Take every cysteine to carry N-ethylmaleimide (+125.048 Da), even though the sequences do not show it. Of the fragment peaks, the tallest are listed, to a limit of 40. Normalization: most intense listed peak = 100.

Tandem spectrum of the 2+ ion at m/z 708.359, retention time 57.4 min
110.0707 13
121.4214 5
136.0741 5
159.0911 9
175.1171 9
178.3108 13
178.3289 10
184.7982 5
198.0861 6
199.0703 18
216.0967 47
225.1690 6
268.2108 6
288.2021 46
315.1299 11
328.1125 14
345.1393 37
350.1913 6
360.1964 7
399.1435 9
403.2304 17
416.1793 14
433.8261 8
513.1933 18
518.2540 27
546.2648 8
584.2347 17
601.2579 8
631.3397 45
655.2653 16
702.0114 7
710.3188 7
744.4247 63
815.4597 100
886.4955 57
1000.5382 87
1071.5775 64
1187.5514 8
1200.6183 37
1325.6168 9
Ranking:
1. TNEANAALIDDLR 0.99
Share of listed intensity explained: 84% | Cleavages seen: 11 of 12 | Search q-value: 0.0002 | Neutral mass: 1414.703 Da
Matched peaks: y1 at 175.12, y2 at 288.20, y3 at 403.23, y4 at 518.25, y5 at 631.34, y6 at 744.42, y7 at 815.46, y8 at 886.50, y9 at 1000.54, y10 at 1071.58, y11 at 1200.62, b2 at 216.10, b3 at 345.14, b4 at 416.18, b6 at 601.26, b2-H2O at 198.09, b2-NH3 at 199.07, b3-NH3 at 328.11, b5-NH3 at 513.19, b6-NH3 at 584.23, b7-NH3 at 655.27, int. NEA at 315.13

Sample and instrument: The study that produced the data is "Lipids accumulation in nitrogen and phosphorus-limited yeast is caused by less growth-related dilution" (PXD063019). Organisms in this study: Yarrowia lipolytica and Rhodotorula toruloides. Conditions of this sample: strain: IFO0880; material: cells; method: label-free data-dependent acquisition, Orbitrap Fusion Lumos. The proteins underwent trypsin digestion. Fragmentation = HCD.